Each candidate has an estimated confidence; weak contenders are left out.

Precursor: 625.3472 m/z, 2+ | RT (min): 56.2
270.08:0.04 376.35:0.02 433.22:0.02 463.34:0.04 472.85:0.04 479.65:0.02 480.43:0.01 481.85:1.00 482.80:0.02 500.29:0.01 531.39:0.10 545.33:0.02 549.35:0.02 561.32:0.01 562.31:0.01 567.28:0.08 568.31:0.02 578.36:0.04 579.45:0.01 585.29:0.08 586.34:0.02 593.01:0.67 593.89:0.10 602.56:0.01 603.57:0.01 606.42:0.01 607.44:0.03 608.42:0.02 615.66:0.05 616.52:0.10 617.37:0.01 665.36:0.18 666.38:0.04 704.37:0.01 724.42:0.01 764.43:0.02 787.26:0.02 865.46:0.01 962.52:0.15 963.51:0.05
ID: TSVPTVSDSK[+229.1629] (0.99)
Modified residues: a TMT 6/10/11-plex tag on K10; Molecular formula: C50[13C]4H93N12[15N]O20; Calculated monoisotopic mass: 1248.6764 Da; Share of listed intensity explained: 65%; Taxon: Synechococcus elongatus
Fragment assignments: 270.08 b3-H2O | 376.35 y1 | 463.34 y2 | 472.85 y7-H2O 2+ | 481.85 y7 2+ | 531.39 y8 2+ | 567.28 b6-H2O | 568.31 b6-H2O isotope | 578.36 y3 | 579.45 y3 isotope | 585.29 b6 | 586.34 b6 isotope | 616.52 p-H2O 2+ | 665.36 y4 | 666.38 y4 isotope | 764.43 y5 | 962.52 y7 | 963.51 y7 isotope

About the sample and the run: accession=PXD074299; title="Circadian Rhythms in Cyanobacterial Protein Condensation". The specimen is from Synechococcus elongatus PCC 7942 = FACHB-805. Recorded for this sample: strain: PCC 7942; time: dawn; extract: soluble supernatant fraction. The peptides come from proteins digested with trypsin. Fragmentation by CID; spectra measured on Orbitrap Fusion Lumos. Expect fragment mass errors of up to 0.5 m/z.